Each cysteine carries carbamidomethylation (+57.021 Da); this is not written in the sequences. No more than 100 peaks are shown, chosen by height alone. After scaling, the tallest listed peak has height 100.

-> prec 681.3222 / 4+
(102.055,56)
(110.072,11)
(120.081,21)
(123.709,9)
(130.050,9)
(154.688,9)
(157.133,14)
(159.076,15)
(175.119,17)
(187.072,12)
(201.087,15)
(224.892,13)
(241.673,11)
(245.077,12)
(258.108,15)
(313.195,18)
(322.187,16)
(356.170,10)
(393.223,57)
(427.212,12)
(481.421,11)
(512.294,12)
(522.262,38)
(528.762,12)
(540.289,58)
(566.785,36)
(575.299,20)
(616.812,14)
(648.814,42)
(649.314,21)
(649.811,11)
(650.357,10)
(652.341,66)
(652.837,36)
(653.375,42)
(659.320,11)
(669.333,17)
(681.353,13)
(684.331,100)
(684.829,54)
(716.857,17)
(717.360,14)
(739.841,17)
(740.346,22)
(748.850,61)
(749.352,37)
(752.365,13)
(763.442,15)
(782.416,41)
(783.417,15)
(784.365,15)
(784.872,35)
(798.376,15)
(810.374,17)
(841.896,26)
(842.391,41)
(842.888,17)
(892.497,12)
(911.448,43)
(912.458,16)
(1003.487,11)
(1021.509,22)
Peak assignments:
102.055	Imm-E
110.072	Imm-H
120.081	Imm-F
157.133	a2+
159.076	DA-CO internal
175.119	y1+
187.072	DA internal
201.087	AE internal
245.077	ED internal
258.108	QE internal
322.187	y2+
356.170	AHF internal
393.223	b4+
512.294	a5+
522.262	y4+
540.289	b5+
566.785	y9-NH3++
575.299	y9++
616.812	y10-CH4SO++
648.814	y10++
649.314	y10++ isotope
649.811	y10++ 2nd isotope
650.357	y5+
653.375	b6+
684.331	y11++
684.829	y11++ isotope
716.857	y12-CH4SO++
717.360	y12-CH4SO++ isotope
739.841	y12-H2O++
740.346	y12-NH3++
748.850	y12++
749.352	y12++ isotope
763.442	y6+
782.416	b7+
783.417	b7+ isotope
784.365	y13++
841.896	y14++
842.391	y14++ isotope
842.888	y14++ 2nd isotope
892.497	y7+
911.448	b8+
912.458	b8+ isotope
1021.509	y8+
Hits:
1. IAAHFLEEEDAEAM(ox)QEELKEAFR (high)
Mods: oxidation on M14
Molecular formula: C118H180N30O42S
Monoisotopic mass: 2721.2592 Da
Backbone bonds with an ion: 18 of 22
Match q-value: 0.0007
Neutral mass: 2721.260 Da
Residues the ladder does not order: I1-H4, E20-A21

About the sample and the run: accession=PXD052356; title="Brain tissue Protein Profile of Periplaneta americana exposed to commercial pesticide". The sample was taken from Periplaneta americana. Brain lysate in urea/thiourea buffer, TCEP/DTT reduction, trypsin digestion, desalting; EASY-nLC 1200 with PepMap C18 50 cm column, 60 min gradient; Q Exactive Plus Orbitrap, m/z 350-2000. Recorded for this sample: material: brain tissue; treatment: commercial pesticide (Laxman Rekha). The proteins underwent trypsin digestion. Fragmentation: HCD.